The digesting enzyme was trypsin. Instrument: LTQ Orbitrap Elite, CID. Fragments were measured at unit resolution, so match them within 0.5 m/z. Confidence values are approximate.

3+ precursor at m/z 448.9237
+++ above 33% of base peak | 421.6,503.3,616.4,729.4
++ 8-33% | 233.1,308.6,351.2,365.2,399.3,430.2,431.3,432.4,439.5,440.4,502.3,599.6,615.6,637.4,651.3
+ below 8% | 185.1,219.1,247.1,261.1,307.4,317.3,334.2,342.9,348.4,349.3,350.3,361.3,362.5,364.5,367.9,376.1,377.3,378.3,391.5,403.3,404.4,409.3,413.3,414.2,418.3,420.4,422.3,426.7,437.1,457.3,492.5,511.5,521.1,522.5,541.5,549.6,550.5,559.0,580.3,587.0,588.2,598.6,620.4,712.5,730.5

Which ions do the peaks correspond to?
a2 219.1, b2 247.1, b6 2+ or y6 2+ 308.6, y3 317.3, b7 2+ or y7 2+ 365.2, b4 403.3, b8 2+ 421.6, b5 502.3, y5 503.3, y12 2+ 599.6, y6 616.4, y7 or b7 729.4

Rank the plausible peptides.
1) M[+15.9949]VVGVNILADAVK (confidence 0.99)

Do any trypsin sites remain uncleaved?
It has none.

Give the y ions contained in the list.
y3, y5, y6 and y12.